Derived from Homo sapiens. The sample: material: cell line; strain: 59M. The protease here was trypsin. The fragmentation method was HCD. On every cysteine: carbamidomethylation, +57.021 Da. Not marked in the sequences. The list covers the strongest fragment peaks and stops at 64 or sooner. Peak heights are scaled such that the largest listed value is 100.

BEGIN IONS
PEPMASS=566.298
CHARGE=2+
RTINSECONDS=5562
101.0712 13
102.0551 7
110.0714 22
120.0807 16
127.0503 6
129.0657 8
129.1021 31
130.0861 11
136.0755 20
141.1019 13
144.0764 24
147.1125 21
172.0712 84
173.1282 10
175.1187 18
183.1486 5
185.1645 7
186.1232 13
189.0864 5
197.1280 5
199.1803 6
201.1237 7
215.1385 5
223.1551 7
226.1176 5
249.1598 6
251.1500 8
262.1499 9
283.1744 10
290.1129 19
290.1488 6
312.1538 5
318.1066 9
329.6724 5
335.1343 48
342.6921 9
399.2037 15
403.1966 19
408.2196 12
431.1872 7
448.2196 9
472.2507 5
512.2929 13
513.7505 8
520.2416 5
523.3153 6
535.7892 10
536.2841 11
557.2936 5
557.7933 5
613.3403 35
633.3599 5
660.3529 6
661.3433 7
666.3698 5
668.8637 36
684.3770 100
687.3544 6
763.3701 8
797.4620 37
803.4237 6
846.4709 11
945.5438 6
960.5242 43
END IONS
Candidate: [+43.0058]-QYIATIHSR, probability 99%
Chemical formula: C49H78N16O15 | Calculated mass: 1130.5833 Da | Bonds covered: 7 of 8 | From protein: Nuclear pore complex protein Nup205 (NUP205, Q92621) | Location: 305-313
Peak identities: 175.1187 y1, 262.1499 y2, 512.2929 y4, 613.3403 y5, 684.3770 y6, 342.6921 y6^2, 797.4620 y7, 960.5242 y8, 172.0712 b1, 335.1343 b2, 448.2196 b3, 666.3698 y6-18, 472.2507 y8-17^2, 318.1066 b2-17, 431.1872 b3-17, 144.0764 a1, 557.2936 p-18^2, 197.1280 TI-18 internal, 215.1385 TI internal, 223.1551 IH-28 internal, 251.1500 IH internal, 101.0712 imm(Q), 110.0714 imm(H), 136.0755 imm(Y), 557.7933 p-18^2 M+1